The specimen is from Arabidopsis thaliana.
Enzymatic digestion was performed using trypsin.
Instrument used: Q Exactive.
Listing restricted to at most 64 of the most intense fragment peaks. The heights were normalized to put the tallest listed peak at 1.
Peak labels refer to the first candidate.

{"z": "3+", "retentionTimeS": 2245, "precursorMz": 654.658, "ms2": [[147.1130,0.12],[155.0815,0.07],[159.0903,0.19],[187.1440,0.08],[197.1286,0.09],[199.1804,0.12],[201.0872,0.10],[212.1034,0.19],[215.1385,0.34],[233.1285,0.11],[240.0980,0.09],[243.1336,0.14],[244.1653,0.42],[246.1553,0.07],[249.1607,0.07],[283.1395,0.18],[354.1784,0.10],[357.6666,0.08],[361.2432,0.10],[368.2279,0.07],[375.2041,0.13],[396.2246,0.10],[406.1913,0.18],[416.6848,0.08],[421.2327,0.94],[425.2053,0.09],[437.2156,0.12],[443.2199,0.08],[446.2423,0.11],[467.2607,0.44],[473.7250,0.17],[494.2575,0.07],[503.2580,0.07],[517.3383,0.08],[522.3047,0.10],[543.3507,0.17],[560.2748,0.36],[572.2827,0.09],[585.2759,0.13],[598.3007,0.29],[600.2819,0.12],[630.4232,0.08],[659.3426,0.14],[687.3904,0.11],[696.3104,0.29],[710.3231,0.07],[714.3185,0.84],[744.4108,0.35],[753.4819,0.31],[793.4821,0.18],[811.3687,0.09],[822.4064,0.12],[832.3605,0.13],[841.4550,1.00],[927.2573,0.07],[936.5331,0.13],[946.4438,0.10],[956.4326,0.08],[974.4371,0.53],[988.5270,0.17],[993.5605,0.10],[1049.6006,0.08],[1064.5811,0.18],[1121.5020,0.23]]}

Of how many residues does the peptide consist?
It has 18 residues.

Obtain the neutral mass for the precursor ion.
It comes to 1960.952 Da, via (m/z − 1.00728) × 3.

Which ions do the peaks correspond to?
147.1130 = y1+ +K; 244.1653 = y2+ +P; 375.2041 = y3+ +M; 446.2423 = y4+ +A; 687.3904 = y7+ +GAI; 744.4108 = y8+ +G; 841.4550 = y9+ +P; 421.2327 = y9++; 988.5270 = y10+ +F; 437.2156 = b4+; 600.2819 = b5+ +Y; 714.3185 = b6+ +N; 357.6666 = b6++; 811.3687 = b7+ +P; 406.1913 = b7++; 974.4371 = b8+ +Y; 1121.5020 = b9+ +F; 696.3104 = b6-H2O+; 956.4326 = b8-H2O+; 572.2827 = a5+; 946.4438 = a8+; 155.0815 = int. PG; 212.1034 = int. NP; 283.1395 = int. PGGA; 396.2246 = int. PGGAI; 467.2607 = int. PGGAIA

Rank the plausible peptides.
EGLHYNPYFPGGAIAMPK - 99%

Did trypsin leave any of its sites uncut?
The peptide contains none.